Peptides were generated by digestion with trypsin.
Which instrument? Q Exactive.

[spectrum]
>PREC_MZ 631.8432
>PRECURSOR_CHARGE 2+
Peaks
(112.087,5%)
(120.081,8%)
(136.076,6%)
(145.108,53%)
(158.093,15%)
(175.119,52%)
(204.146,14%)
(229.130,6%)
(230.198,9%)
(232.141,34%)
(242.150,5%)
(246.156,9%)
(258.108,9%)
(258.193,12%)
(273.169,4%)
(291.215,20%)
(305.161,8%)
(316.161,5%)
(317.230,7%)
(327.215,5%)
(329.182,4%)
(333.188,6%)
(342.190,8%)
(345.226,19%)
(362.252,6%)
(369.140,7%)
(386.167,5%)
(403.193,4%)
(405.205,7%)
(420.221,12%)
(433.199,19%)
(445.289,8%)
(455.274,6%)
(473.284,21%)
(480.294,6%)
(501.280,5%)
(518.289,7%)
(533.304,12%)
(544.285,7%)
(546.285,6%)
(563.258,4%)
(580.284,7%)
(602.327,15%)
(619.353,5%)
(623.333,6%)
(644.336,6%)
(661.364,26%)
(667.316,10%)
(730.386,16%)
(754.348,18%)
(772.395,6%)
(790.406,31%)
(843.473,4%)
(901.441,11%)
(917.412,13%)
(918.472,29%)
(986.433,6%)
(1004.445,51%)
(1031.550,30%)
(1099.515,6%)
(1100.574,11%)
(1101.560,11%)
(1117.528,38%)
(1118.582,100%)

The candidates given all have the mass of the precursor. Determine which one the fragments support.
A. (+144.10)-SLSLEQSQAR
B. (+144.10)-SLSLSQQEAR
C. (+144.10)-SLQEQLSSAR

Answer C: (+144.10)-SLQEQLSSAR.

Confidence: confident
Peak assignments:
145.108: whole tag
175.119: y1
232.141: b1
790.406: y7
1031.550: y9
918.472: y8
661.364: y6
473.284: b3
345.226: b2
730.386: b5
602.327: b4
158.093: y1-NH3
204.146: a1
533.304: y5
420.221: y4
901.441: y8-NH3
258.108: int. QE
246.156: y2
445.289: a3
317.230: a2
623.333: precursor-NH3^2
455.274: b3-H2O
772.395: y7-H2O
644.336: y6-NH3
229.130: y2-NH3
333.188: y3
386.167: int. QEQ
242.150: int. LQ
327.215: b2-H2O
316.161: y3-NH3
112.087: imm R-NH3
403.193: y4-NH3
843.473: b6
329.182: int. QLS